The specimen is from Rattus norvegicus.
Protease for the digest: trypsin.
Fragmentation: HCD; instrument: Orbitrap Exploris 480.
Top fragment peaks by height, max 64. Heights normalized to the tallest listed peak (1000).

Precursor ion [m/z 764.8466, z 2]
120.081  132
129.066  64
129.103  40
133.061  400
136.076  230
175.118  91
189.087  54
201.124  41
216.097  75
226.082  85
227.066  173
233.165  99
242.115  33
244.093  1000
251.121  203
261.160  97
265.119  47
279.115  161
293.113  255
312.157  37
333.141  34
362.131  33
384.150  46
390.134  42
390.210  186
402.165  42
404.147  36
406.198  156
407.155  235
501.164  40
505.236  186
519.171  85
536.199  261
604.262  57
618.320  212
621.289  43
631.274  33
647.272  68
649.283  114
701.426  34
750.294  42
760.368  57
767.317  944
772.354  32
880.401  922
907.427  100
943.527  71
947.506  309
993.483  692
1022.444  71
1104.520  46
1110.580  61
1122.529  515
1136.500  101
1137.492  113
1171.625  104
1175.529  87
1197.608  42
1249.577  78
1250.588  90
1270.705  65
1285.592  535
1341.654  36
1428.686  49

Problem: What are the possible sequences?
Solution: DQYELLC[Methylthio]LDNTR, firm

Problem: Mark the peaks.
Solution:
136.076 → immonium Y
175.118 → y(1)
216.097 → a(2)
226.082 → b(2)-H2O
227.066 → b(2)-NH3
244.093 → b(2)
265.119 → internal YE-CO
293.113 → internal YE
390.134 → b(3)-NH3
390.210 → y(3)
406.198 → internal YEL
407.155 → b(3)
505.236 → y(4)
519.171 → b(4)-NH3
536.199 → b(4)
618.320 → y(5)
621.289 → a(5)
631.274 → b(5)-H2O
649.283 → b(5)
750.294 → y(6)-NH3
767.317 → y(6)
880.401 → y(7)
993.483 → y(8)
1104.520 → y(9)-H2O
1122.529 → y(9)
1285.592 → y(10)

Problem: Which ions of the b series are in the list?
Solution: b2, b3, b4 and b5.